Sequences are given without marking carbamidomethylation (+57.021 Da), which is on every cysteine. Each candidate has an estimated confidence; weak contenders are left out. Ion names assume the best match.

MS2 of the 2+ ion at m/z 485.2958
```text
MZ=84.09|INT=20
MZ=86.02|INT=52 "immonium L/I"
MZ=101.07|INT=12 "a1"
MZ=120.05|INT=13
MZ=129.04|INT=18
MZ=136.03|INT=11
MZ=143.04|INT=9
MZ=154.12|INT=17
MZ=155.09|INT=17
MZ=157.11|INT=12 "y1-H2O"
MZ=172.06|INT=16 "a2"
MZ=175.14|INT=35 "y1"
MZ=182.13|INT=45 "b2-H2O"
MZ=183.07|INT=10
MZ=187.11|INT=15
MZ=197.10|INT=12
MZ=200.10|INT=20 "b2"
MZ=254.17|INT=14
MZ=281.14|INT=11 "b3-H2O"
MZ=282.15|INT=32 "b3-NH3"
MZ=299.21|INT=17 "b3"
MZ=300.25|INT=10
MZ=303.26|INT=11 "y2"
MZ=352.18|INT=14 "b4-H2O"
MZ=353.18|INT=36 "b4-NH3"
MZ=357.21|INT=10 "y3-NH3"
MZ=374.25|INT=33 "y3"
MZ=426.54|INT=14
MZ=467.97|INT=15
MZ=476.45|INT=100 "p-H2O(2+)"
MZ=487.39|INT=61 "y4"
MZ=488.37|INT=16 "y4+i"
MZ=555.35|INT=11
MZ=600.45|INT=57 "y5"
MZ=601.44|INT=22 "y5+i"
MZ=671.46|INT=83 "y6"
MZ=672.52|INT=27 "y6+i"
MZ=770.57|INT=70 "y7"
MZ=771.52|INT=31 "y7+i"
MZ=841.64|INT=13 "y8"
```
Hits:
- QAVALLAQR | 0.99
Modified residues: none
Precursor error: +0.3 ppm
Explained intensity: 80%
Cleavages seen: 8 of 8
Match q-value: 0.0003
Source protein: Uncharacterized protein (TGME49_223780, S8GEN9)
Protein positions: 904-912
Precursor neutral mass: 968.577 Da

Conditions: Source species: Toxoplasma gondii. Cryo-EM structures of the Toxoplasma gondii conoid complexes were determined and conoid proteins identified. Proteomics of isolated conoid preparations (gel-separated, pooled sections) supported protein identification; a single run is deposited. Proteins were proteolysed with trypsin. Which instrument? Orbitrap Eclipse. Low-resolution MS/MS; allow 0.5 m/z on fragment masses.